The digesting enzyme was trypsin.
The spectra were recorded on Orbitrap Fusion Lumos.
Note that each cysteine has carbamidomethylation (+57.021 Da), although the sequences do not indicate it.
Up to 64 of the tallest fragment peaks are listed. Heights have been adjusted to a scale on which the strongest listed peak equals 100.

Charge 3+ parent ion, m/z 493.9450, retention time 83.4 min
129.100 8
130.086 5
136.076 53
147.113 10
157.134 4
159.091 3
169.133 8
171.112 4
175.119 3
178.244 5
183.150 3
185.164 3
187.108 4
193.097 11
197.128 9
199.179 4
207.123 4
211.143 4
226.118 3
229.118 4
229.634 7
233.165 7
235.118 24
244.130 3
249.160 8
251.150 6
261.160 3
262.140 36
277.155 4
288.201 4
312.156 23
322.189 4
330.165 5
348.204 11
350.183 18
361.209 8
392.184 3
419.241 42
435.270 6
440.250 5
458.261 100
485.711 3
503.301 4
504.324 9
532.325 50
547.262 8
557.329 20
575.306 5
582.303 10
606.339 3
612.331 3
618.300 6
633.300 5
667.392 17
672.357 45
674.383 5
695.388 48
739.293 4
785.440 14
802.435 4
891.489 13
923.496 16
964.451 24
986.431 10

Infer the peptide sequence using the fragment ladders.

Given a precursor m/z of 493.9450 and a charge of 3+, the neutral mass equals 1478.813 Da.

y ladder, starting at 19.018 for water plus a proton, read from the C-terminus:
y1 147.113: +128.095 = K
y2 262.140: +115.027 = D
y3 361.209: +99.069 = V
y4 458.261: +97.052 = P
y5 557.329: +99.068 = V
y6 672.357: +115.028 = D
y7 785.440: +113.083 = L/I
Step from the last y ion to MH+: 694.38 = an unresolved gap

b ladder, starting at 1.007 for a proton, read from the N-terminus:
b2 235.118: +234.111 = a gap that could be A + Y, or F + S, or H + P
b3 348.204: +113.086 = L/I
b4 419.241: +71.037 = A
b5 532.325: +113.084 = L/I
b6 695.388: +163.063 = Y
b8 923.496: +228.108 = a gap that could be D + L/I, or E + V, or M + P

The steps fix [234.111]LALYLDVPVDK, where a mass stands for residues that they leave open. Each L may be isoleucine.

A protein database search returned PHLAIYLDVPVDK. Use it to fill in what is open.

PH accounts for the 234.111 gap (calc. 234.112).
Total: 1478.813 Da calculated, 1478.813 Da from the precursor.

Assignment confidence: very strong, 99%
Ions assigned:
m/z 130.086: y1-NH3
m/z 136.076: imm Y
m/z 147.113: y1
m/z 169.133: internal VP-CO
m/z 197.128: internal VP
m/z 207.123: a2
m/z 229.118: internal LD
m/z 229.634: y4++
m/z 235.118: b2
m/z 244.130: y2-H2O
m/z 249.160: internal IY-CO
m/z 251.150: internal HL
m/z 262.140: y2
m/z 277.155: internal IY
m/z 312.156: internal DVP
m/z 322.189: internal HLA
m/z 348.204: b3
m/z 361.209: y3
m/z 392.184: internal YLD
m/z 419.241: b4
m/z 435.270: internal HLAI
m/z 440.250: y4-H2O
m/z 458.261: y4
m/z 532.325: b5
m/z 557.329: y5
m/z 667.392: a6
m/z 672.357: y6
m/z 695.388: b6
m/z 785.440: y7
m/z 923.496: b8